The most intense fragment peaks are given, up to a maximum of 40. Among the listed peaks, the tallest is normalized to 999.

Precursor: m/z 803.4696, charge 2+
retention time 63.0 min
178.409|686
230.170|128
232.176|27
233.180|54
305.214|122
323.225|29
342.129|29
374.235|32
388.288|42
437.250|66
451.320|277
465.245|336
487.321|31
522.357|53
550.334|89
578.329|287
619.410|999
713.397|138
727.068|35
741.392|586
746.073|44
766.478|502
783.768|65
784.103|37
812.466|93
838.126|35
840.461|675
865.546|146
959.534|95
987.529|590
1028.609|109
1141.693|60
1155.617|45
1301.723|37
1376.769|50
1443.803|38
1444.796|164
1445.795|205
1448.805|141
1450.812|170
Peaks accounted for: intact tag 305.21; a1+ 437.25; y1+ 451.32; b1+ 465.25; y2+ 522.36; a2+ 550.33; b2+ 578.33; y3+ 619.41; a3+ 713.40; b3+ 741.39; y4+ 766.48; a4+ 812.47; b4+ 840.46; y5+ 865.55; a5+ 959.53; b5+ 987.53; y6+ 1028.61; y7+ 1141.69; b7+ 1155.62
Ranking:
1. [+304.2071]-C[+57.0215]LYVFPAK[+304.2071] | confident
PTMs: a TMTpro tag on the N-terminus, carbamidomethylation on C1 and a TMTpro tag on K8 | Mass error: +0.1 ppm | Share of listed intensity explained: 72% | Bond coverage: 7 of 7 | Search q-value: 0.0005 | Protein: (E3-independent) E2 ubiquitin-conjugating enzyme (UBE2O, Q9C0C9) | Position in protein: 353-360 | Organism: Homo sapiens

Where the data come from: The sample is from Homo sapiens. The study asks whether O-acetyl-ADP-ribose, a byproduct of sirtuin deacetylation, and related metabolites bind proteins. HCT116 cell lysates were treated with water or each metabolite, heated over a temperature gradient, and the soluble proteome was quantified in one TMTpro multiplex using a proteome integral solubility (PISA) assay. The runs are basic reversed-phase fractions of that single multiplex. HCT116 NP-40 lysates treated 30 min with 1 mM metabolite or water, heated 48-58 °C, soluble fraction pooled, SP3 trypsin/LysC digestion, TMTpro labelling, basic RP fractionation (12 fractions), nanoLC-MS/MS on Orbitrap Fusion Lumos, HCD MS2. The sample: strain: HCT116; material: cell lysate; extract: soluble fraction after 48-58 °C heat gradient; multiplexed treatments: water control, O-acetyl-ADP-ribose, ADP-ribose, nicotinamide, NAD, AMP (1 mM each). Digest: trypsin. Instrument used: Orbitrap Fusion Lumos. Fragmentation used: HCD.